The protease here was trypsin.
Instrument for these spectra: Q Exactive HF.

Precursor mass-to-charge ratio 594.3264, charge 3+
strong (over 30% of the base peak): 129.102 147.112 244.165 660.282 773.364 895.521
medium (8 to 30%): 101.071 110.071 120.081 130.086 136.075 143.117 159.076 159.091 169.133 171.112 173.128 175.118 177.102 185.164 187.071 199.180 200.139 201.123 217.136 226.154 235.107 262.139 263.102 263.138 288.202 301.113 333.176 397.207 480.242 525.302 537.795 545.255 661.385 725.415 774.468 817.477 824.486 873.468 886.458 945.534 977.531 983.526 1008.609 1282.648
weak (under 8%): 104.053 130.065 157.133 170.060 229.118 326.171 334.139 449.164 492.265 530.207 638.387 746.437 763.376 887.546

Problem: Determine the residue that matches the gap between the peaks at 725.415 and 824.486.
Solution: The separation is 99.071, consistent with valine (V) at residue mass 99.068.

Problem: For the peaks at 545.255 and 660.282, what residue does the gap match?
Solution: Observed 115.027, residue mass 115.027, matched to aspartate (D).

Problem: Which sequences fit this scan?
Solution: VASIKPEVAIIDADDPK (prob. 99%)

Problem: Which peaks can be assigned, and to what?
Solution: 244.165 = y2; 129.102 = y1-H2O; 660.282 = y6; 773.364 = y7; 147.112 = y1; 895.521 = b9; 143.117 = a2; 171.112 = b2; 545.255 = y5; 725.415 = b7; 226.154 = y2-H2O; 130.086 = y1-NH3; 1282.648 = y12; 824.486 = b8; 1008.609 = b10; 397.207 = int. PEVA; 326.171 = int. PEV

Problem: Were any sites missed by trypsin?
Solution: It has none.

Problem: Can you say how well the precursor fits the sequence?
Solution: From the calculated m/z, 594.3279, an error of -2.5 ppm follows.